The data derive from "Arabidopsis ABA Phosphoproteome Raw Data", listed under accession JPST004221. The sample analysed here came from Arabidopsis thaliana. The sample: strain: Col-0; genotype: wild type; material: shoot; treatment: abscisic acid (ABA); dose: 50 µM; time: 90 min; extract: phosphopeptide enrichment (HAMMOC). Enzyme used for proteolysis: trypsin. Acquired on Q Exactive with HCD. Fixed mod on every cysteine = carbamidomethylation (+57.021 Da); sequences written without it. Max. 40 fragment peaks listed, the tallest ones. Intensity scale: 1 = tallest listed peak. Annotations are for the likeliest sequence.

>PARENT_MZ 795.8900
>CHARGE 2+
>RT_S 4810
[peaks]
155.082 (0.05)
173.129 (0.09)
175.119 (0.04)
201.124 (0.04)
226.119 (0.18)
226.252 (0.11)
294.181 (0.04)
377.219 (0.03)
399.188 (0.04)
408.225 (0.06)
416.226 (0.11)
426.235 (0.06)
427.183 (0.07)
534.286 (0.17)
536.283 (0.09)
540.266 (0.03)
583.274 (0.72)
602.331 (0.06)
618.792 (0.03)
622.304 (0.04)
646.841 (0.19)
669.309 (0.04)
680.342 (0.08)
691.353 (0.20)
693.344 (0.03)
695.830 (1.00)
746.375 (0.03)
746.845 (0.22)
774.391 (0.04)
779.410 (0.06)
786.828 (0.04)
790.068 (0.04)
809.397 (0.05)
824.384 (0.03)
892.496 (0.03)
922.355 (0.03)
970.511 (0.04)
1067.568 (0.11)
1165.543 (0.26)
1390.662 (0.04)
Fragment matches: [(175.119, "y1 +R"), (691.353, "y7"), (1165.543, "y11"), (583.274, "y11^2"), (618.792, "y12^2 +A"), (1390.662, "y14 +PG"), (695.830, "y14^2"), (201.124, "b2 +SI"), (426.235, "b5 +PGA"), (774.391, "y8-98"), (970.511, "y10-98"), (1067.568, "y11-98"), (534.286, "y11-98^2"), (646.841, "y14-98^2"), (408.225, "b5-18"), (602.331, "b7-18"), (173.129, "a2"), (155.082, "internal PG"), (226.119, "internal PGA"), (294.181, "internal PPV")]
Putative IDs:
1. SIPGAPPVT[Phospho]PAGSFGR, strong, 90%
Mods: phosphorylation on T9 | Theoretical neutral mass: 1589.7603 Da | Error: +3.2 ppm | Share of listed intensity explained: 74% | Bonds covered: 5 of 15 | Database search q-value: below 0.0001 | Measured neutral mass: 1589.765 Da | Residues whose order the peaks leave open: S1-I2, P3-G4, P6-T9, P10-G15